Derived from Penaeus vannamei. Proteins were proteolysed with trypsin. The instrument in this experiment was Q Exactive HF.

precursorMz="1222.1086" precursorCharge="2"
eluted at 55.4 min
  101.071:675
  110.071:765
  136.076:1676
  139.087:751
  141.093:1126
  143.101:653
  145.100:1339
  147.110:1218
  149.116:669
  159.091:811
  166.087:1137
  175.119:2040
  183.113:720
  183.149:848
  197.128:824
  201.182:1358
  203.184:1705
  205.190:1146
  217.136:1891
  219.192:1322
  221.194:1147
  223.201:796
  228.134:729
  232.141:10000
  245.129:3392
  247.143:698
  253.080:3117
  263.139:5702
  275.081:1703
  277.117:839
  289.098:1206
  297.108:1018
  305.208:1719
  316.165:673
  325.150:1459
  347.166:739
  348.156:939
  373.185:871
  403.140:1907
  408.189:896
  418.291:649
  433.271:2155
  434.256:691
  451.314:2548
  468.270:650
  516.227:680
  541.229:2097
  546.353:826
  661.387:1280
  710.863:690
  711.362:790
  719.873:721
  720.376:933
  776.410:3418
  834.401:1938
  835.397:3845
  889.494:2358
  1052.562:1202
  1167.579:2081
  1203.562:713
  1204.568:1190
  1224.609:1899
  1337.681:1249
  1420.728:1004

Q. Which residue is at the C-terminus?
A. That is phenylalanine (F).

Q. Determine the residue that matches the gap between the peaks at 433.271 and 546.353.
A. The residue mass of leucine or isoleucine (L/I) is 113.084, which matches the gap of 113.082.

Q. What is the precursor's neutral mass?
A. In daltons, 2442.203, from (m/z − 1.00728) × 2.

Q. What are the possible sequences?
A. {"(+304.21)-QIDDIYDGITVAGINC(+57.02)QPF": 0.99}

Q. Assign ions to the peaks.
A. y(2) = 263.139; b(4) = 776.410; y(2)-18 = 245.129; b(5) = 889.494; b(1) = 433.271; b(7) = 1167.579; int. NC(+57.02)Q = 403.140; b(8) = 1224.609; Imm-Y = 136.076; b(3) = 661.387; b(9) = 1337.681; b(6) = 1052.562; y(1) = 166.087; b(10)-18 = 1420.728; y(3)-18 = 373.185; b(2) = 546.353; int. VAG = 228.134; int. INC(+57.02)Q = 516.227; Imm-Q = 101.071

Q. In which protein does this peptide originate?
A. Putative plexin-A2 (C7M84_011408, A0A3R7M1H6), residues 395 to 413.